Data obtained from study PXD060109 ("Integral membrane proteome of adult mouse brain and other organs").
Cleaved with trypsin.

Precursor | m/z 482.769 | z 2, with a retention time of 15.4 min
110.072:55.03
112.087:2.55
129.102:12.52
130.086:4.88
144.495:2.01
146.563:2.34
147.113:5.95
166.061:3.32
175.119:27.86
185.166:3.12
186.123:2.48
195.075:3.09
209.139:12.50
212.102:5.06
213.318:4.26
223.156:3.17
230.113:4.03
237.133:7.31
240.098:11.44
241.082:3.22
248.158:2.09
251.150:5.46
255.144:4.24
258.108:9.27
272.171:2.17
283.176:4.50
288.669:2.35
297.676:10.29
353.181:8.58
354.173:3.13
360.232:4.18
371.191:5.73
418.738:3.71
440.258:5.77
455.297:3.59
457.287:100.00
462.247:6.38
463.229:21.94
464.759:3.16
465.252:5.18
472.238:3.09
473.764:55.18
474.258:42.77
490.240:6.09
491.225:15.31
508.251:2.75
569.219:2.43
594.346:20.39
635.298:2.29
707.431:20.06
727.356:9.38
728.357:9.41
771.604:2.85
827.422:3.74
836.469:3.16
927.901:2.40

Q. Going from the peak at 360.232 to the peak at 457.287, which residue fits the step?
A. A residue mass of 97.053, that of proline (P), matches the observed gap of 97.055.

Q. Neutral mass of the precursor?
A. 963.523 Da = 2 × (m/z − 1.00728).

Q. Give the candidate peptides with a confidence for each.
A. QELHPGKR (near certain, 99%)

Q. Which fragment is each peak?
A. 457.287 -> y4; 473.764 -> parent-H2O^2+; 110.072 -> Imm-H; 474.258 -> parent-NH3^2+; 175.119 -> y1; 594.346 -> y5; 707.431 -> y6; 491.225 -> b4-NH3; 240.098 -> b2-H2O; 297.676 -> y5^2+; 258.108 -> b2; 353.181 -> b3-H2O; 490.240 -> b4-H2O; 440.258 -> y4-NH3; 371.191 -> b3; 251.150 -> internal LH; 283.176 -> internal PGK; 360.232 -> y3; 230.113 -> a2; 418.738 -> y7^2+; 241.082 -> b2-NH3; 223.156 -> internal LH-CO; 836.469 -> y7; 508.251 -> b4; 112.087 -> Imm-R-NH3; 186.123 -> internal GK